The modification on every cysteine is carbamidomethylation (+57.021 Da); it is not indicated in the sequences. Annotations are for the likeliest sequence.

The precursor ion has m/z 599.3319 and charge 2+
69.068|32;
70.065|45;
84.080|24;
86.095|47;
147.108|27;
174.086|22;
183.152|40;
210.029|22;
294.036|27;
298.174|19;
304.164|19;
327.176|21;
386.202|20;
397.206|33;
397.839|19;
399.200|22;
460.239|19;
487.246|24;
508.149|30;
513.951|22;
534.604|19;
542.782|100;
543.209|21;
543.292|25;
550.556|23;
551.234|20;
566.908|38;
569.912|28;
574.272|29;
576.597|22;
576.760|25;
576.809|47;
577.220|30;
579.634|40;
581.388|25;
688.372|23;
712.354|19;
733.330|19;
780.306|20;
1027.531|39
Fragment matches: 70.065 is immonium P; 84.080 is immonium K-NH3; 86.095 is immonium L/I; 183.152 is a2; 298.174 is b3; 460.239 is y4; 542.782 is y10++; 574.272 is y5
Possible peptides: {"LPSNVLNSPEK": "90%"}
Modifications: none | Theoretical neutral mass: 1196.6401 Da | Error: +7.6 ppm | Share of listed intensity explained: 28% | Protein: ER membrane protein complex subunit 10 (L484_005580, W9S3W5) | Measured neutral mass: 1196.649 Da

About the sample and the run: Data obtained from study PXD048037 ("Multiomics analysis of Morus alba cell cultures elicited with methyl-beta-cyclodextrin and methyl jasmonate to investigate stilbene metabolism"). The sample comes from Morus alba. Conditions of this sample: material: suspension culture cells; extract: total protein, phenol extraction, tryptic digest. Enzyme used for proteolysis: trypsin. MS/MS on 6550 iFunnel Q-TOF LC/MS, fragmentation by CID.